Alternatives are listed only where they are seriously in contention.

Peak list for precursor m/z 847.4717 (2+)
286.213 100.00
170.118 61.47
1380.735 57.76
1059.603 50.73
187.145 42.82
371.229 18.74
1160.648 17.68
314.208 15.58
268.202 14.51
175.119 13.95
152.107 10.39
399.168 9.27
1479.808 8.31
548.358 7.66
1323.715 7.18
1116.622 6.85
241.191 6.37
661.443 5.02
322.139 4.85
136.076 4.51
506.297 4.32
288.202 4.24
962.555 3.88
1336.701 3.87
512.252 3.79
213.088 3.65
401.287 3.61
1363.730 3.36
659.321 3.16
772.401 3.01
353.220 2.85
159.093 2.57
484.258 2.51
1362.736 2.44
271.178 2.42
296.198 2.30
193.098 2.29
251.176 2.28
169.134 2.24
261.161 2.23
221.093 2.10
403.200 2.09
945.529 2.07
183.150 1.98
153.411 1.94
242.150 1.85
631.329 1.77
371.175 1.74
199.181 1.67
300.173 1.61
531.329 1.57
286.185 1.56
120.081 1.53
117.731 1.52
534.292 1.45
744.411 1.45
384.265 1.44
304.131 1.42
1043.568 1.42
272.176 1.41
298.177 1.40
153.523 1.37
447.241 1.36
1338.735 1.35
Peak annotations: 175.119 [y1 +R] | 288.202 [y2 +L] | 401.287 [y3 +L] | 548.358 [y4 +F] | 661.443 [y5 +I] | 962.555 [y7 +DW] | 1059.603 [y8 +P] | 1160.648 [y9 +T] | 1323.715 [y10 +Y] | 1380.735 [y11 +G] | 1479.808 [y12 +V] | 314.208 [b2 +K(hib)V] | 371.229 [b3 +G] | 534.292 [b4 +Y] | 271.178 [y2-NH3] | 384.265 [y3-NH3] | 531.329 [y4-NH3] | 945.529 [y7-NH3] | 1362.736 [y11-H2O] | 296.198 [b2-H2O] | 353.220 [b3-H2O] | 187.145 [a1] | 286.213 [a2] | 506.297 [a4] | 193.098 [internal-GY-CO] | 213.088 [internal-PD] | 221.093 [internal-GY] | 261.161 [internal-IF] | 272.176 [internal-WI-CO] | 300.173 [internal-WI] | 304.131 [internal-GYT-H2O] | 322.139 [internal-GYT] | 399.168 [internal-PDW] | 447.241 [internal-WIF] | 512.252 [internal-PDWI] | 659.321 [internal-PDWIF] | 772.401 [internal-PDWIFL] | 120.081 [immonium F] | 136.076 [immonium Y] | 159.093 [immonium W] | 1363.730 [y11-H2O iso1]
Best match: K(hib)VGYTPDWIFLLR
ID confidence: 90%
Also possible: nothing close
PTMs: hydroxyisobutyrylation on K1
Monoisotopic mass: 1692.9239 Da
Intensity explained: 76%
Bonds covered: 11 of 12
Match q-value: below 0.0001
Observed mass: 1692.929 Da
Order taken from the database: D7-W8

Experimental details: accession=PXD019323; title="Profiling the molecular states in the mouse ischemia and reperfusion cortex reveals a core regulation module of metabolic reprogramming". The analysed material came from Mus musculus. The digestion used trypsin. The measurements used Q Exactive Plus as the mass spectrometer and HCD for fragmentation.